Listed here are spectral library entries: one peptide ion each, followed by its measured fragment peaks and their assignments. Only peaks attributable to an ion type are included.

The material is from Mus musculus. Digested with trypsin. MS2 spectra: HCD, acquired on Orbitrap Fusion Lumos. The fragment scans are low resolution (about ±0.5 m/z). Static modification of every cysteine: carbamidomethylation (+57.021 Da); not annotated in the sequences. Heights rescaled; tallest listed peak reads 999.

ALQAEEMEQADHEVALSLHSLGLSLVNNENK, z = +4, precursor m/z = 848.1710
-----
157.14|317 = a2
185.08|207 = b2
261.20|36 = y2
313.12|157 = b3
384.18|72 = b4
513.28|41 = b5
618.28|73 = y5
619.17|28 = y5 iso1
717.32|71 = y6
830.39|113 = y7
873.39|120 = y24+++
917.23|309 = y8 or y25+++
959.85|152 = y26+++
1002.92|352 = y27+++
1026.81|999 = y28+++
1069.49|464 = y29+++ or y10-H2O
1180.78|105 = y22++ or b22++
1200.55|44 = y11
1287.58|85 = y12
1288.70|60 = y12 iso1
1309.22|28 = y24++
-----
Assignment confidence: high

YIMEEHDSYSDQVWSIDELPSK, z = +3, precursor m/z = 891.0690
-----
129.07|97 = y1-H2O
130.11|118 = y1-NH3
136.11|284 = Imm-Y
147.17|106 = y1
159.04|401 = Imm-W
234.16|80 = y2
249.15|481 = a2
277.23|254 = b2
331.21|785 = y3
334.10|77 = b5++
444.28|160 = y4
573.38|99 = y5
685.60|142 = b11++
688.35|301 = y6
689.31|125 = y6 iso1
750.02|314 = b12++
799.56|227 = b13++
801.42|254 = y7
888.49|706 = y8
1074.52|999 = y9
1075.53|559 = y9 iso1
1168.49|140 = b9
1173.56|148 = y10
1174.62|107 = y10 iso1
1255.50|76 = b10
1370.53|154 = b11
1371.49|120 = b11 iso1
1498.49|201 = b12
1499.48|141 = b12 iso1
1597.63|178 = b13
1598.57|121 = b13 iso1
-----
Assignment confidence: high

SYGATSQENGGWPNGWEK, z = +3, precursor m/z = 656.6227
-----
136.20|62 = Imm-Y
147.21|50 = y1
159.19|589 = Imm-W
223.19|507 = a2
251.19|122 = b2
276.24|57 = y2
308.24|112 = b3
365.89|513 = y6++
379.29|52 = b4
480.28|54 = b5
519.33|85 = y4
633.37|107 = y5
634.35|51 = y5 iso1
713.39|85 = y6-NH3
730.37|999 = y6
731.33|395 = y6 iso1
824.38|45 = b8
916.43|88 = y7
917.36|51 = y7 iso1
973.42|89 = y8
974.41|52 = y8 iso1
1030.43|102 = y9
1052.42|97 = b11
1144.45|63 = y10
1145.49|33 = y10 iso1
1273.52|29 = y11
1274.53|24 = y11 iso1
-----
Assignment confidence: high